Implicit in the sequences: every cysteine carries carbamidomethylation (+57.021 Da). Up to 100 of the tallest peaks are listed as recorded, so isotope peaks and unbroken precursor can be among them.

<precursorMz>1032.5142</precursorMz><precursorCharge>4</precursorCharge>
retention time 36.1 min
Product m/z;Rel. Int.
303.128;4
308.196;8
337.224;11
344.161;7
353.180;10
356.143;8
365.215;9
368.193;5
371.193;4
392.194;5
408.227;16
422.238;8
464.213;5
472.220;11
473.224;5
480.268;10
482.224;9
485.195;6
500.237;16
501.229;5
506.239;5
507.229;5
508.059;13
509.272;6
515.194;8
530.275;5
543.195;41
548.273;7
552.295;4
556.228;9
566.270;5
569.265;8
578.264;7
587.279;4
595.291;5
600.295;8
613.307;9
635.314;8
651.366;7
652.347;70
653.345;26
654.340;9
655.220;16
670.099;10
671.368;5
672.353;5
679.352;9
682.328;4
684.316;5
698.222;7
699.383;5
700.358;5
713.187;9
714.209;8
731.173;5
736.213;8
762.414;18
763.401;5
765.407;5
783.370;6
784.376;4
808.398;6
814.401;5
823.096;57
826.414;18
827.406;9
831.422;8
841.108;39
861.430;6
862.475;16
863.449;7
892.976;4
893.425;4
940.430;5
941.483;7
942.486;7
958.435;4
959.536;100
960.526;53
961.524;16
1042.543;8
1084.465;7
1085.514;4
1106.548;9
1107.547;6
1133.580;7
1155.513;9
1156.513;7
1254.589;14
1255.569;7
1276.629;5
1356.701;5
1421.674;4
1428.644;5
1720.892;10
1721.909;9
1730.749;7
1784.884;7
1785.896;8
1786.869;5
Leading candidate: SQQQKPEEEAVSSSQSPTATEIPGPLGSGLM[Oxidation]PPLPFFNK, fairly high
Mods: oxidation on M31; Theoretical neutral mass: 4126.0205 Da; Explained intensity: 42%; Bonds covered: 16 of 38; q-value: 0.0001; Taxon: Mus musculus; Observed mass: 4126.028 Da
Marked peaks: 303.128 internal SSQ, 308.196 internal PPL, 344.161 b_3, 356.143 internal PEE, 365.215 internal IPGP, 371.193 internal PTAT, 392.194 internal PFF, 408.227 y_3, 422.238 internal PGPLG, 472.220 b_4, 473.224 b_4 13C, 480.268 y_8++, 506.239 internal PFFN, 509.272 internal PGPLGS, 569.265 b_10-H2O++, 578.264 b_10++, 600.295 b_5, 635.314 y_5-NH3, 652.347 y_5, 653.345 y_5 13C, 679.352 b_6-H2O, 699.383 internal PPLPFF, 808.398 b_7-H2O, 826.414 b_7, 862.475 y_7, 892.976 y_17++, 959.536 y_8, 1084.465 b_9, 1106.548 y_9, 1107.547 y_9 13C, 1155.513 b_10, 1156.513 b_10 13C, 1254.589 b_11, 1428.644 b_13, 1730.749 b_16, 1786.869 b_35++

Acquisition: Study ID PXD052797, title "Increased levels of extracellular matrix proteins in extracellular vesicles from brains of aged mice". organism=Mus musculus. The sample: strain: C57BL/6J; material: brain extracellular vesicles. Peptides were generated by digestion with trypsin. Measured on Q Exactive HF.